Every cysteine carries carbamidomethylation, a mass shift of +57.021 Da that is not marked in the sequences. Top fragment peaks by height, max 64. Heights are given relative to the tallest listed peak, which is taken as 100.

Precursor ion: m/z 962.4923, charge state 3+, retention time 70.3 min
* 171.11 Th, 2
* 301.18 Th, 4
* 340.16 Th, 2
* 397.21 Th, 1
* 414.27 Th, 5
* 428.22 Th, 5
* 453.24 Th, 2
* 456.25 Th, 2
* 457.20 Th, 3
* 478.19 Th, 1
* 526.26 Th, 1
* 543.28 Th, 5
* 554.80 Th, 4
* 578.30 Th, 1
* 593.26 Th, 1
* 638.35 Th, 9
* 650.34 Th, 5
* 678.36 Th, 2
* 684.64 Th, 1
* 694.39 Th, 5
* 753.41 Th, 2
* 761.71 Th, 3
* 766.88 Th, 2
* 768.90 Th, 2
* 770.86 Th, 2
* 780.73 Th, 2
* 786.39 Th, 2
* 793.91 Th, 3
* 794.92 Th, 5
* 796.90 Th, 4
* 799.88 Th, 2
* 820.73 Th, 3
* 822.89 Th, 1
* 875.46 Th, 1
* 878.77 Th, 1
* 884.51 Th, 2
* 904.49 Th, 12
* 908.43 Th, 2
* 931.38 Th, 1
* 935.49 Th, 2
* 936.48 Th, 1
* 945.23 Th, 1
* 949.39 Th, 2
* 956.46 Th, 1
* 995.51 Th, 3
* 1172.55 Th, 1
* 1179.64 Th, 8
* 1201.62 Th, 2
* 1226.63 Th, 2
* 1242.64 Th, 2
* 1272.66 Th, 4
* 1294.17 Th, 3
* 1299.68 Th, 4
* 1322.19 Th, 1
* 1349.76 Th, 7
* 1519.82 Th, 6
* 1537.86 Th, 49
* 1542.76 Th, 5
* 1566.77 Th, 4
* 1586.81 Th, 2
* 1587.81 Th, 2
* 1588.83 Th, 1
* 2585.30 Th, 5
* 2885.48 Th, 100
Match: LMYSGPGAGLHEIFIPAVQQGSSIMPGK (60%)
Observed mass: 2884.455 Da
Fragment annotation:
- 301.18: y3
- 650.34: y13++
- 793.91: b15++
- 1299.68: y13
- 1586.81: b15
- 1587.81: b15 isotope
- 2585.30: b25
- 2885.48: parent

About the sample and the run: The sample was taken from Cuniculiplasma divulgatum. Conditions of this sample: strain: S5 (JCM 30642T); material: cells; medium: modified DSMZ medium 88. Digestion of the proteins employed trypsin.